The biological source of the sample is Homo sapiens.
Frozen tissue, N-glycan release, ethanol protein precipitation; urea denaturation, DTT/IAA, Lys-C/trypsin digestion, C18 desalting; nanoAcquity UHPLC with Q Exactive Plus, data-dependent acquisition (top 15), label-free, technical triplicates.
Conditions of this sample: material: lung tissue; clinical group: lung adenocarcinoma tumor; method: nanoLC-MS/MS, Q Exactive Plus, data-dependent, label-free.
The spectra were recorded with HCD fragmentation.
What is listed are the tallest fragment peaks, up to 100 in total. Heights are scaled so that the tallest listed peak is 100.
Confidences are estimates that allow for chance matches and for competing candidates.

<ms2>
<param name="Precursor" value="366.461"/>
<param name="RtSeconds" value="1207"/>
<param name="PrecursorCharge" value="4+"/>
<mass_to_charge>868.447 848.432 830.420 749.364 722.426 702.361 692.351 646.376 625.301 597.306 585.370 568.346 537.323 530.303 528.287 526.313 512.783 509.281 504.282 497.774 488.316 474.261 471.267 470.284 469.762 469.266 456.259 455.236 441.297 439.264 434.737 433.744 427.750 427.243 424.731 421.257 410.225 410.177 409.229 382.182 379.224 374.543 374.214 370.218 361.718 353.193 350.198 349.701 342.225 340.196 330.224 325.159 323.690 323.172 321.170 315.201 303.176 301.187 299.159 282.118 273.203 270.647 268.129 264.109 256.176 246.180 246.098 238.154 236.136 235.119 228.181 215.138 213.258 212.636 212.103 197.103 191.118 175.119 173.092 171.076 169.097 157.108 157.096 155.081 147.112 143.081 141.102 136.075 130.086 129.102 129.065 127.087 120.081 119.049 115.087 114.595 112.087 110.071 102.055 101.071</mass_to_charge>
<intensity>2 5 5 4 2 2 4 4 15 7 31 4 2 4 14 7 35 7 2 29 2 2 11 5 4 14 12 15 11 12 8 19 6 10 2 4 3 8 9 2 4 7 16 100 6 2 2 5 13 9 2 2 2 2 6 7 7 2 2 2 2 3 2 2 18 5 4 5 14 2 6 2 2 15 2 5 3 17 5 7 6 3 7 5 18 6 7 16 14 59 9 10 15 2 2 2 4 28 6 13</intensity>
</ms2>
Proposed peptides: {"RVNVGAGSHPNKVK": "99%"}
Modified residues: none
Intensity explained: 48%
Cleavages seen: 10 of 13
Source protein: Filamin-A (FLNA, P21333)
Fragment ions:
* 110.071 = Imm-H
* 112.087 = Imm-R-NH3
* 120.081 = b2-NH3++
* 129.102 = y1-H2O+
* 130.086 = y1-NH3+
* 147.112 = y1+
* 228.181 = a2+
* 246.180 = y2+
* 256.176 = b2+
* 264.109 = internal GSH-H2O
* 282.118 = internal GSH
* 340.196 = internal PNK
* 342.225 = a3+
* 353.193 = b3-NH3+
* 361.718 = y6++
* 370.218 = b3+
* 433.744 = y8++
* 439.264 = internal PNKV
* 469.266 = y9++
* 488.316 = y4+
* 497.774 = y10++
* 509.281 = b5-NH3+
* 526.313 = b5+
* 568.346 = y5-NH3+
* 585.370 = y5+
* 722.426 = y6+